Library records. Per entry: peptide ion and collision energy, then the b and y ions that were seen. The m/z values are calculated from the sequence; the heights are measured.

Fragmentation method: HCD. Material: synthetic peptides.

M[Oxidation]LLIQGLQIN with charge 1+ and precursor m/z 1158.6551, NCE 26
133.061 2 y1
261.127 35 b2
374.203 89 y3
487.287 51 y4
544.309 19 y5
615.353 46 b5
672.375 100 b6
785.459 87 b7
898.536 11 y8
913.518 71 b8
1026.602 52 b9

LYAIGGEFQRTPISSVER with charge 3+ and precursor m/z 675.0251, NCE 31
175.119 11 y1
277.155 37 b2
348.192 26 b3
522.793 2 y9²⁺
577.294 4 y5
586.823 2 y10²⁺
660.357 6 y11²⁺
724.878 2 y12²⁺
753.389 15 y13²⁺
781.900 93 y14²⁺
787.431 7 y7
838.442 44 y15²⁺
873.960 100 y16²⁺
888.479 3 y8
955.492 16 y17²⁺

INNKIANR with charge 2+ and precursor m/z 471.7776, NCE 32
175.119 100 y1
228.134 11 b2
289.162 6 y2
358.214 17 y6²⁺
360.199 28 y3
415.236 44 y7²⁺
473.283 44 y4
601.378 11 y5
715.421 28 y6
829.464 11 y7

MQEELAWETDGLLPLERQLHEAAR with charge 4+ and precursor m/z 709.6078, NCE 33
175.119 8 y1
260.106 19 b2
317.193 7 y3
389.149 7 b3
440.577 9 y11³⁺
446.236 3 y4
478.272 2 y12³⁺
490.773 6 y8²⁺
518.192 8 b4
555.294 2 y9²⁺
583.295 5 y5
606.999 1 y16³⁺
611.836 4 y10²⁺
631.276 4 b5
660.363 100 y11²⁺
696.379 2 y6
702.313 11 b6
716.905 32 y12²⁺
773.447 9 y13²⁺
801.957 66 y14²⁺
824.437 2 y7
859.471 33 y15²⁺
888.392 4 b7
909.995 50 y16²⁺
974.516 31 y17²⁺
1017.435 1 b8
1067.556 13 y18²⁺
1103.074 6 y19²⁺
1159.616 2 y20²⁺